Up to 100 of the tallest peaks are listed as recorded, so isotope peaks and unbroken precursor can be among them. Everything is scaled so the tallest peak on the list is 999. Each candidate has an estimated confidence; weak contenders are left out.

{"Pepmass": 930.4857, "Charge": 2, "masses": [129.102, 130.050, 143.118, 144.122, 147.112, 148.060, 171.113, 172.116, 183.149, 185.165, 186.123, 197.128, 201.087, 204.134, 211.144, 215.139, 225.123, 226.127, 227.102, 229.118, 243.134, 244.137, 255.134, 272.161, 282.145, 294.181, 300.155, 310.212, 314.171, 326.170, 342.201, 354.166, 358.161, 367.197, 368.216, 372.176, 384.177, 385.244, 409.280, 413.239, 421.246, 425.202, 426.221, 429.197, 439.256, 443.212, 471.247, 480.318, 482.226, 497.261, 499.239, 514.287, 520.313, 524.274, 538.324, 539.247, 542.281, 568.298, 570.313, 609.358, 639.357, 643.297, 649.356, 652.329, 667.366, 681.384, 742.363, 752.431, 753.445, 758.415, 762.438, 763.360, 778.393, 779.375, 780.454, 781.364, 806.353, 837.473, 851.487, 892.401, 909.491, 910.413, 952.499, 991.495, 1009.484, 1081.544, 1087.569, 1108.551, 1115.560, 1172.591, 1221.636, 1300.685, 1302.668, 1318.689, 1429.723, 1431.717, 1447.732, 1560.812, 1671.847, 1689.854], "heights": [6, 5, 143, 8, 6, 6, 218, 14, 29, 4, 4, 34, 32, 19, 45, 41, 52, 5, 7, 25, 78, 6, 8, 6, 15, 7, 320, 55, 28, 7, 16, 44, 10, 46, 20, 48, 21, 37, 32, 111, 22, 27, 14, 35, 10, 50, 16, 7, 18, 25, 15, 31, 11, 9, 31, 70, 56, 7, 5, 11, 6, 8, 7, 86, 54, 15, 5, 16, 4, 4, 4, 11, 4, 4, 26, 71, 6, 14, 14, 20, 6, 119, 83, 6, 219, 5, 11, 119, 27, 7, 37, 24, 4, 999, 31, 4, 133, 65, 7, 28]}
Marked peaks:
y1 +K: 147.112
y2 +G: 204.134
y3 +Y: 367.197
y4 +D: 482.226
y5 +G: 539.247
y6 +L: 652.329
y8 +EE: 910.413
y9 +V: 1009.484
y10 +V: 1108.551
y11 +L: 1221.636
y12 +P: 1318.689
y13 +E: 1447.732
y14 +L: 1560.812
y15 +E: 1689.854
b2 +AV: 171.113
b3 +E: 300.155
b4 +L: 413.239
b5 +E: 542.281
b8 +PLV: 851.487
y1-H2O: 129.102
y2-H2O: 186.123
y7-H2O: 763.360
y8-H2O: 892.401
y12-H2O: 1300.685
y13-H2O: 1429.723
y15-H2O: 1671.847
b3-H2O: 282.145
b5-H2O: 524.274
a2: 143.118
a3: 272.161
a4: 385.244
a5: 514.287
int. PL-CO: 183.149
int. PL: 211.144
int. EL-CO: 215.139
int. EL-H2O: 225.123
int. EP: 227.102
int. VE: 229.118
int. EL: 243.134
int. PLV: 310.212
int. VEL: 342.201
int. ELE-H2O: 354.166
int. VEE: 358.161
int. ELE: 372.176
int. PLVV: 409.280
int. EELG: 429.197
int. EPLV: 439.256
int. VELE: 471.247
int. PLVVE: 538.324
int. PLVVEE: 667.366
a2 iso1: 144.122
b2 iso1: 172.116
int. EL-H2O iso1: 226.127
int. EL iso1: 244.137
Peptide candidates: {"AVELEPLVVEELGDYGK": "almost certain, 99%"}
Modified residues: none; Precursor error: +0.2 ppm; Intensity explained: 84%; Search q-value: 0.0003; Protein match: Tetratricopeptide repeat-containing protein (SAMN05444388_1117, A0A1M5T6F1); Organism: Flavobacterium johnsoniae

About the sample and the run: The sample was taken from Flavobacterium johnsoniae. Conditions of this sample: strain: CJ1827 (streptomycin-resistant derivative of ATCC 17061); material: cell lysate; medium: Casitone Yeast Extract (CYE); extract: anti-GFP co-immunoprecipitation after DSSO cross-linking. Protease: trypsin. These spectra were measured on Q Exactive Plus. Charge deconvolution was applied to those fragments whose charge was readable.